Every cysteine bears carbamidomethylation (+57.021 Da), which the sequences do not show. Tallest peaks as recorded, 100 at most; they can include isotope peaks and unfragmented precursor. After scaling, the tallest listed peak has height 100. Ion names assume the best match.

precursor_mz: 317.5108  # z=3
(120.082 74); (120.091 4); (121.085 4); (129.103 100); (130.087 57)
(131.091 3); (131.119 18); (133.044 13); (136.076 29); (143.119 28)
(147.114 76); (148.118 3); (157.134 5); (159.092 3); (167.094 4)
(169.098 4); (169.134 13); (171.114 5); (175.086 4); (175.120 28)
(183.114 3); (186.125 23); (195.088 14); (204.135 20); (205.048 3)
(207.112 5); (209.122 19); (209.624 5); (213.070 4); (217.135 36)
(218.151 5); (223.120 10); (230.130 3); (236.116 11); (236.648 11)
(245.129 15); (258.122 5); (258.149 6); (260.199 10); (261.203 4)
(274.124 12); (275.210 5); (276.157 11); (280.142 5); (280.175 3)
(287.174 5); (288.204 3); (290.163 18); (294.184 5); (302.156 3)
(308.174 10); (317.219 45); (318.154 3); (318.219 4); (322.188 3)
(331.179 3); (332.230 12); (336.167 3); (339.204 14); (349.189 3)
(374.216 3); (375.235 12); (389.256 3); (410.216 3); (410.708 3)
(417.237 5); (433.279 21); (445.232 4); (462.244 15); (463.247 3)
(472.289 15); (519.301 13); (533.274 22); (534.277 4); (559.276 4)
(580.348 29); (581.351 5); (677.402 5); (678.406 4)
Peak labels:
y1: 147.11
y2: 275.21
y3: 332.23
y4: 433.28
y5: 580.35
y6: 677.40
y6 2+: 339.20
b2: 274.12
y1-H2O: 129.10
y1-NH3: 130.09
y7-H2O 2+: 410.22
y7-NH3 2+: 410.71
int(TGK): 287.17
imm(F): 120.08
imm(C(cam)): 133.04
imm(F) isotope: 121.09
y1-NH3 isotope: 131.09
y1 isotope: 148.12
y5 isotope: 581.35
y6 isotope: 678.41
Peptide call: ICPFTGKK [very high]
Mods: only the fixed ones | Molecular formula: C43H71N11O11S | Cleavages seen: 6 of 7 | Order taken from the database: I1-C2

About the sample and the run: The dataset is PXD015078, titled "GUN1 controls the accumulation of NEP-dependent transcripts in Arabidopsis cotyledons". This sample is of Arabidopsis thaliana origin. Conditions of this sample: strain: Col-0; genotype: wild type; material: seedlings (cotyledons); treatment: none (no lincomycin); time: 6 days after sowing; extract: soluble protein fraction. Protease: trypsin. The instrument was Q Exactive.